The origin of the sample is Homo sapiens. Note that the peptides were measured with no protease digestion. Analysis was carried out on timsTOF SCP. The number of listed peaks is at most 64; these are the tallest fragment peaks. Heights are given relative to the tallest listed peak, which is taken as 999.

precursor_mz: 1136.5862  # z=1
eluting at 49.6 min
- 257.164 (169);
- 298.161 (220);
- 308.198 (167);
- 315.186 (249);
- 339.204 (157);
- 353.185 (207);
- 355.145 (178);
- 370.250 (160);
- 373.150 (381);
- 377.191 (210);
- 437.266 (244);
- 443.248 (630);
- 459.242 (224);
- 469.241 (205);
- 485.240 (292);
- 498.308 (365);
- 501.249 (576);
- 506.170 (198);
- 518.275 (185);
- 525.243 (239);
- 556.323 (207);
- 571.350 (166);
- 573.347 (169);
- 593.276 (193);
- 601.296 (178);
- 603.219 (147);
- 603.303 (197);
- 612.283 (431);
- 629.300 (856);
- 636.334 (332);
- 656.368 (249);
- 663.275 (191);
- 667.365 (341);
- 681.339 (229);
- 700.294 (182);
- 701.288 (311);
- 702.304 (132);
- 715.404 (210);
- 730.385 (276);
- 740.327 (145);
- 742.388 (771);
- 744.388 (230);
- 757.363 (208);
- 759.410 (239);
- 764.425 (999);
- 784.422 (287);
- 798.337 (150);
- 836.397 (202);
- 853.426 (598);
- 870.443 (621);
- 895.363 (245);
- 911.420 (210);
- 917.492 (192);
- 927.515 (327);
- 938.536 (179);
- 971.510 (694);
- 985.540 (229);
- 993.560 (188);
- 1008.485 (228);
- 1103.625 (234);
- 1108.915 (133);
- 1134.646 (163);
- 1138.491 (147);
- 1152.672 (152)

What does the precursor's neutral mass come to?
1135.579 Da = 1 × (m/z − 1.00728).

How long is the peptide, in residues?
It has 9 residues.

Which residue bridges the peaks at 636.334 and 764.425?
The spacing of 128.091 matches lysine (K), whose residue mass is 128.095.

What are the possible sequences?
  DAWKQLQTF: very strong, 99%

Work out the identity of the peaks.
370.25  int. KQL
373.15  b3
498.31  int. KQLQ
501.25  b4
556.32  int. WKQL
612.28  b5-NH3
629.30  b5
636.33  y5
742.39  b6
764.43  y6
853.43  b7-NH3
870.44  b7
971.51  b8